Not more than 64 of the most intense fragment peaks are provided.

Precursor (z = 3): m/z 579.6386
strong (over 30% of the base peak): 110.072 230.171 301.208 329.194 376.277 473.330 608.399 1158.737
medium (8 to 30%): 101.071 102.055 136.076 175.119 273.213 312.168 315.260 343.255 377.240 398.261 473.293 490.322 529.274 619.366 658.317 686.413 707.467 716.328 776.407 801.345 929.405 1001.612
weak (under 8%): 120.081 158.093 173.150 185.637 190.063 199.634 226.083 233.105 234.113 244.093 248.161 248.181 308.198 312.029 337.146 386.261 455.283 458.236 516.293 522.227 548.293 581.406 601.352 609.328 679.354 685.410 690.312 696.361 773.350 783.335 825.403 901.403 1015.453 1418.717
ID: (tmt)-APPLVENEEAEPGR
How sure: almost certain, 99%
Modifications: a TMT 6/10/11-plex tag on the N-terminus | Molecular formula: C72[13C]4H122N19[15N]O26 | Matched intensity: 40% | Cleavages seen: 10 of 13 | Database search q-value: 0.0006 | From protein: PDZ domain-containing protein GIPC1 (GIPC1, O14908) | Precursor neutral mass: 1735.894 Da
Peak identities:
102.055,Imm-E
158.093,y1-NH3
175.119,y1
230.171,whole tag
273.213,a1
301.208,b1
308.198,internal PPL
312.168,y3-NH3
329.194,y3
398.261,b2
458.236,y4
529.274,y5
608.399,b4
658.317,y6
707.467,b5
901.403,y8

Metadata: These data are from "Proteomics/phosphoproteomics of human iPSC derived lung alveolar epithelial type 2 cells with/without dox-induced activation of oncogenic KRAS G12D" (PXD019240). Organism(s): Homo sapiens. Conditions of this sample: strain: iPSC line with NKX2-1 GFP and SFTPC tdTomato reporters; material: iPSC-derived alveolar epithelial type 2 cells; genotype: doxycycline-inducible KRAS G12D in AAVS1; extract: whole proteome; tmt mix: doxycycline vs vehicle. Digest: trypsin. What were the spectra measured on? Q Exactive HF-X. Fragments with a clear isotope pattern were recalculated as singly charged ions.